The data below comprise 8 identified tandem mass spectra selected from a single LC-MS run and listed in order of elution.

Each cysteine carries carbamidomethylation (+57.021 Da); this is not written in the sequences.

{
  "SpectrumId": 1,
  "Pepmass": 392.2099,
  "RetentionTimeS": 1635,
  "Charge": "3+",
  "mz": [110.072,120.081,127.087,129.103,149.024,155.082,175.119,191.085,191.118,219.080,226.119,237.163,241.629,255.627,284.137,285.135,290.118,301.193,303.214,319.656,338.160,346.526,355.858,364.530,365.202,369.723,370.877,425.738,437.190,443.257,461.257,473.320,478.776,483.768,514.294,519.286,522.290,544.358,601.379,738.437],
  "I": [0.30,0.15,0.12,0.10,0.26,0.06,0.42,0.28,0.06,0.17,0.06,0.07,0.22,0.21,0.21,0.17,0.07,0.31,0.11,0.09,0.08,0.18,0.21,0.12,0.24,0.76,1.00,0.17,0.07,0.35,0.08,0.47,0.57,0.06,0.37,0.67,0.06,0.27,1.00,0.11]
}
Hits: {"M(+15.99)AAFHGAGLKR": 0.99}
Mods: oxidation on M1
Precursor error: +0.1 ppm
Cleavages seen: 9 of 10
Order not fixed by the main ion series: G8-L9
Peaks accounted for:
| m/z | ion |
|---|---|
| 175.119 | y1 |
| 303.214 | y2 |
| 473.320 | y4 |
| 237.163 | y4++ |
| 544.358 | y5 |
| 601.379 | y6 |
| 301.193 | y6++ |
| 738.437 | y7 |
| 369.723 | y7++ |
| 443.257 | y8++ |
| 478.776 | y9++ |
| 514.294 | y10++ |
| 219.080 | b2 |
| 290.118 | b3 |
| 437.190 | b4 |
| 155.082 | b2-CH4SO |
| 226.119 | b3-CH4SO |
| 191.085 | a2 |
| 370.877 | precursor-CH4SO+++ |
| 285.135 | int. FH |
| 110.072 | imm. H |
| 120.081 | imm. F |

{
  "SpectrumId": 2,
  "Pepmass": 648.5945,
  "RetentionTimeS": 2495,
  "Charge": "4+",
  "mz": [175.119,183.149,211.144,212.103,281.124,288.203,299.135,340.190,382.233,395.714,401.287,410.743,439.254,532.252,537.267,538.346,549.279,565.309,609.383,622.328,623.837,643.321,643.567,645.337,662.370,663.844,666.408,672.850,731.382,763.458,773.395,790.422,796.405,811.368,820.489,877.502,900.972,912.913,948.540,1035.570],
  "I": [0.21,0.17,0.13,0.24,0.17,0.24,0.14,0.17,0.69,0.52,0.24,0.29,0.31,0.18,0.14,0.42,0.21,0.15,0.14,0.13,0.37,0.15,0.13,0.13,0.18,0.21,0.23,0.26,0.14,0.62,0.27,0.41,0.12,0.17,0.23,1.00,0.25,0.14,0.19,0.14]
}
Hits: {"(+42.01)-GAELHLQPLEGGTPNSAGGPGAHILR": 0.90}
Mods: acetylation on the N-terminus
Precursor error: +9.1 ppm
Cleavages seen: 14 of 25
Order not fixed by the main ion series: G1-Q7, P8-E10, G11-T13, P14-N15
Peaks accounted for:
| m/z | ion |
|---|---|
| 175.119 | y1 |
| 288.203 | y2 |
| 401.287 | y3 |
| 538.346 | y4 |
| 609.383 | y5 |
| 666.408 | y6 |
| 763.458 | y7 |
| 382.233 | y7++ |
| 410.743 | y8++ |
| 877.502 | y9 |
| 439.254 | y9++ |
| 948.540 | y10 |
| 1035.570 | y11 |
| 623.837 | y13++ |
| 731.382 | y16++ |
| 900.972 | y19++ |
| 532.252 | b5-H2O |
| 645.337 | b6-H2O |
| 773.395 | b7-H2O |
| 183.149 | int. PL-CO |
| 211.144 | int. PL |
| 212.103 | int. PN |
| 281.124 | int. PNS-H2O |
| 299.135 | int. PNS |

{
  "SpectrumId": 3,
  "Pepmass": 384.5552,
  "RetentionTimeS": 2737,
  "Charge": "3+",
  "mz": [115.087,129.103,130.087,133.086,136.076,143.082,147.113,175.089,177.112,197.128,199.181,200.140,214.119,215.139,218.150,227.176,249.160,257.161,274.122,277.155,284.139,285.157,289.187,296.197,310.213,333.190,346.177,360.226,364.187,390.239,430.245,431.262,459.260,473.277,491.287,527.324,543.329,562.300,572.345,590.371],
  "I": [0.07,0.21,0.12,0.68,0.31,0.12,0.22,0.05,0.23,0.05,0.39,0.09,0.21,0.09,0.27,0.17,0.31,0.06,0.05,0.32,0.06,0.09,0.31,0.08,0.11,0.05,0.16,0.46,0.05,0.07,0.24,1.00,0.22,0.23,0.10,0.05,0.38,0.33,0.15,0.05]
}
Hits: {"YLLTVMAAAAK": 0.99}
Mods: none
Precursor error: +1.5 ppm
Cleavages seen: 9 of 10
Order not fixed by the main ion series: Y1-L2
Peaks accounted for:
| m/z | ion |
|---|---|
| 147.113 | y1 |
| 218.150 | y2 |
| 289.187 | y3 |
| 360.226 | y4 |
| 431.262 | y5 |
| 562.300 | y6 |
| 277.155 | b2 |
| 390.239 | b3 |
| 491.287 | b4 |
| 129.103 | y1-H2O |
| 130.087 | y1-NH3 |
| 200.140 | y2-H2O |
| 473.277 | b4-H2O |
| 572.345 | b5-H2O |
| 249.160 | a2 |
| 115.087 | int. AA-CO |
| 143.082 | int. AA |
| 197.128 | int. LT-H2O |
| 199.181 | int. LL-CO |
| 214.119 | int. AAA |
| 215.139 | int. LT |
| 227.176 | int. LL |
| 274.122 | int. MAA |
| 285.157 | int. AAAA |
| 136.076 | imm. Y |

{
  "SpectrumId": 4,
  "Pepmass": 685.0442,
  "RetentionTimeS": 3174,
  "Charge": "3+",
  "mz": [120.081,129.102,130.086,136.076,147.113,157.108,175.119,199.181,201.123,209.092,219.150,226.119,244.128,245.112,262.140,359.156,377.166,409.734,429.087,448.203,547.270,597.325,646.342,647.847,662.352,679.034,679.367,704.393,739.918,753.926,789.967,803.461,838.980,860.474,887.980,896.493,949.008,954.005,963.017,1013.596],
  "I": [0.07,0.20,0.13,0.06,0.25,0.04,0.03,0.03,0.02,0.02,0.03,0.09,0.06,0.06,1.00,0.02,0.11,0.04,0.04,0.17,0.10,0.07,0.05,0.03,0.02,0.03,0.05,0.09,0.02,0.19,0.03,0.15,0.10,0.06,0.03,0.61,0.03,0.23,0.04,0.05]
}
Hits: {"RFASLSRFVETLVVADDK": 0.99}
Mods: none
Precursor error: +5.1 ppm
Cleavages seen: 10 of 17
Order not fixed by the main ion series: F2-R7, F8-E10
Peaks accounted for:
| m/z | ion |
|---|---|
| 147.113 | y1 |
| 262.140 | y2 |
| 377.166 | y3 |
| 448.203 | y4 |
| 547.270 | y5 |
| 646.342 | y6 |
| 860.474 | y8 |
| 949.008 | y17++ |
| 409.734 | b7++ |
| 597.325 | b10++ |
| 647.847 | b11++ |
| 704.393 | b12++ |
| 753.926 | b13++ |
| 803.461 | b14++ |
| 838.980 | b15++ |
| 896.493 | b16++ |
| 954.005 | b17++ |
| 129.102 | y1-H2O |
| 130.086 | y1-NH3 |
| 244.128 | y2-H2O |
| 245.112 | y2-NH3 |
| 359.156 | y3-H2O |
| 887.980 | b16-NH3++ |
| 679.034 | precursor-H2O+++ |
| 679.367 | precursor-NH3+++ |
| 201.123 | int. SL |
| 120.081 | imm. F |

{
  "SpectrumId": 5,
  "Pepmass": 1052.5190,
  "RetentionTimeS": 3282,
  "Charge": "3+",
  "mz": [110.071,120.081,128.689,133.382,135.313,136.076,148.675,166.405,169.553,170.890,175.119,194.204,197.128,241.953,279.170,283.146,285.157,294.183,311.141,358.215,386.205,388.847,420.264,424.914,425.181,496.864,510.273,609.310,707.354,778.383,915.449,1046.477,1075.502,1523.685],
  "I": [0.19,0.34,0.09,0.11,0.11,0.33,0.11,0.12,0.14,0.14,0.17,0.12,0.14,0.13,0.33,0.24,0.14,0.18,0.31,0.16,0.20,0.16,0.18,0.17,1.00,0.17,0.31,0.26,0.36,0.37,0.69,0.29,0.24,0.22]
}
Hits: {"YFNLASQGGHILAFYNLAQMHASGTGVMR via the M+1 peak": 0.90}
Mods: none
Cleavages seen: 9 of 28
Order not fixed by the main ion series: Y1-F2, L4-A5, S6-H10, I11-Q19, S23-M28
Peaks accounted for:
| m/z | ion |
|---|---|
| 175.119 | y1 |
| 707.354 | y7 |
| 778.383 | y8 |
| 915.449 | y9 |
| 1046.477 | y10 |
| 311.141 | b2 |
| 425.181 | b3 |
| 609.310 | b5 |
| 1075.502 | b10 |
| 283.146 | a2 |
| 386.205 | int. NLAS |
| 110.071 | imm. H |
| 120.081 | imm. F |
| 136.076 | imm. Y |

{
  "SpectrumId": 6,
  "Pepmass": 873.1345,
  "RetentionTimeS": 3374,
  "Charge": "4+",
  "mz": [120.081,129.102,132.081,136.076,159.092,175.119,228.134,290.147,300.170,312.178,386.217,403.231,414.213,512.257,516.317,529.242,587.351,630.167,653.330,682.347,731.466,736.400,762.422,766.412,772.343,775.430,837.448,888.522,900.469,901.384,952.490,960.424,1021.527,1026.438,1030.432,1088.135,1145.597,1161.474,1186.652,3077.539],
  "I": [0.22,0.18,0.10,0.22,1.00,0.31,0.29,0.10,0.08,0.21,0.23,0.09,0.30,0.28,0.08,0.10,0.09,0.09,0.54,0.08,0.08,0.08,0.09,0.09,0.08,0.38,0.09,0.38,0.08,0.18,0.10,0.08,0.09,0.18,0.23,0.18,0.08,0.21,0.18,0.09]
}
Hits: {"GGLWDDDDAPRPSQFEEDLALMEEMEAEHR via the M+1 peak": 0.90}
Mods: none
Cleavages seen: 10 of 29
Order not fixed by the main ion series: G1-L3, D6-L21, M25-E26, A27-E28
Peaks accounted for:
| m/z | ion |
|---|---|
| 175.119 | y1 |
| 312.178 | y2 |
| 512.257 | y4 |
| 772.343 | y6 |
| 901.384 | y7 |
| 1030.432 | y8 |
| 1161.474 | y9 |
| 228.134 | b3 |
| 414.213 | b4 |
| 529.242 | b5 |
| 386.217 | a4 |
| 300.170 | int. LW |
| 120.081 | imm. F |
| 159.092 | imm. W |

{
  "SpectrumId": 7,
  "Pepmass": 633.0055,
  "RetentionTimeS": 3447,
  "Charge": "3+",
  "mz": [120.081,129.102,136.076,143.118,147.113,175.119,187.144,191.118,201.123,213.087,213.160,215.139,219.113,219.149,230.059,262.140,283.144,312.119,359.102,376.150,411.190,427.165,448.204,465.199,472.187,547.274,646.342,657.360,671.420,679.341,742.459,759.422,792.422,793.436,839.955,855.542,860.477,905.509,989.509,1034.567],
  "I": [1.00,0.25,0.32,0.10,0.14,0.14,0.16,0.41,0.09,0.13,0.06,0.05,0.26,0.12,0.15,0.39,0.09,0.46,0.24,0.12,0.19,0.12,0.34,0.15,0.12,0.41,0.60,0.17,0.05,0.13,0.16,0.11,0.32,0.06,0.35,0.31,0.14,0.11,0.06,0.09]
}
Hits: {"FASLSRFVETLVVADDK": 0.99}
Mods: none
Precursor error: -2.4 ppm
Cleavages seen: 9 of 16
Order not fixed by the main ion series: F1-A2, S3-V8, A14-D15
Peaks accounted for:
| m/z | ion |
|---|---|
| 147.113 | y1 |
| 262.140 | y2 |
| 448.204 | y4 |
| 547.274 | y5 |
| 646.342 | y6 |
| 759.422 | y7 |
| 860.477 | y8 |
| 989.509 | y9 |
| 839.955 | y15++ |
| 219.113 | b2 |
| 129.102 | y1-H2O |
| 191.118 | a2 |
| 187.144 | int. TL-CO |
| 201.123 | int. SL |
| 213.160 | int. LV |
| 215.139 | int. TL |
| 120.081 | imm. F |

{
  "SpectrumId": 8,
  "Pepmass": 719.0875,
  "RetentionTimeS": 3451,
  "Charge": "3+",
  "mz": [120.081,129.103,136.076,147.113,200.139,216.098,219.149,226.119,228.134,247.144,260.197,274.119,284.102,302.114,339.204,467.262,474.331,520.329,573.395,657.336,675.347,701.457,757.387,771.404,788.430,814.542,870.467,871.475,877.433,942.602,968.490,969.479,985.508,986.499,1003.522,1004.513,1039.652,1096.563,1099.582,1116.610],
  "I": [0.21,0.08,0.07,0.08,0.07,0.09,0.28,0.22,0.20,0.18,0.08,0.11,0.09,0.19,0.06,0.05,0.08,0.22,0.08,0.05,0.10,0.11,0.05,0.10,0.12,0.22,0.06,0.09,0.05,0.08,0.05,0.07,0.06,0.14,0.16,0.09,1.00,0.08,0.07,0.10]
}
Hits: {"FVLNSNITNIPQIQVTLLK": 0.99}
Mods: none
Precursor error: -0.3 ppm
Cleavages seen: 12 of 18
Order not fixed by the main ion series: F1-V2, L3-N6, T8-N9, T16-L17
Peaks accounted for:
| m/z | ion |
|---|---|
| 147.113 | y1 |
| 260.197 | y2 |
| 474.331 | y4 |
| 573.395 | y5 |
| 701.457 | y6 |
| 814.542 | y7 |
| 942.602 | y8 |
| 1039.652 | y9 |
| 520.329 | y9++ |
| 247.144 | b2 |
| 675.347 | b6 |
| 788.430 | b7 |
| 1003.522 | b9 |
| 1116.610 | b10 |
| 129.103 | y1-H2O |
| 657.336 | b6-H2O |
| 771.404 | b7-NH3 |
| 871.475 | b8-H2O |
| 985.508 | b9-H2O |
| 986.499 | b9-NH3 |
| 1099.582 | b10-NH3 |
| 219.149 | a2 |
| 200.139 | int. LN-CO |
| 216.098 | int. TN |
| 226.119 | int. PQ |
| 228.134 | int. LN |
| 339.204 | int. IPQ |
| 467.262 | int. PQIQ |
| 120.081 | imm. F |

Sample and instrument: Species: Homo sapiens. Digestion of the proteins employed trypsin. MS/MS fragmentation: HCD.